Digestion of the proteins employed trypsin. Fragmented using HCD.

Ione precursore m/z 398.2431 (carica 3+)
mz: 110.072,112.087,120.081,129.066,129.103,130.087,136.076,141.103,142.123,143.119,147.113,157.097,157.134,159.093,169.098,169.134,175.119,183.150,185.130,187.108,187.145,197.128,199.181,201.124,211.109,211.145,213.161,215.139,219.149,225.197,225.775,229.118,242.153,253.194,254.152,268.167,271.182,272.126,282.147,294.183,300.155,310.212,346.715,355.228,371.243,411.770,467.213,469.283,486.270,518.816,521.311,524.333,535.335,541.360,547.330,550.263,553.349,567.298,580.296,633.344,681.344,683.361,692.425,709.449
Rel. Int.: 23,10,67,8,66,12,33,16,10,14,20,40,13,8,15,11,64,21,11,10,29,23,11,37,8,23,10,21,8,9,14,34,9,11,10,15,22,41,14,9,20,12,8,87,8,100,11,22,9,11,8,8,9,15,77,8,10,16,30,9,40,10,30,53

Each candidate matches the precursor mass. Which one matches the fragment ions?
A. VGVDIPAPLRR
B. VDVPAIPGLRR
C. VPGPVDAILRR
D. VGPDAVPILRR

The answer is A, VGVDIPAPLRR. Count of matched b and y ions: 10 for A, 2 for B, 4 for C and 5 for D.

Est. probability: 99%
Peaks accounted for: [(411.770, "y7^2"), (355.228, "y6^2"), (547.330, "y10^2"), (129.103, "a2"), (175.119, "y1"), (709.449, "y6"), (272.126, "int GVD"), (157.097, "b2"), (201.124, "int DI-28"), (229.118, "int DI"), (692.425, "y6-17"), (211.145, "int IP"), (469.283, "y8^2"), (271.182, "y4^2"), (183.150, "int IP-28"), (141.103, "int PA-28"), (541.360, "y4"), (169.098, "int PA"), (518.816, "y9^2"), (112.087, "immonium R-17"), (535.335, "int PAPLR"), (346.715, "y6-17^2"), (524.333, "y4-17")]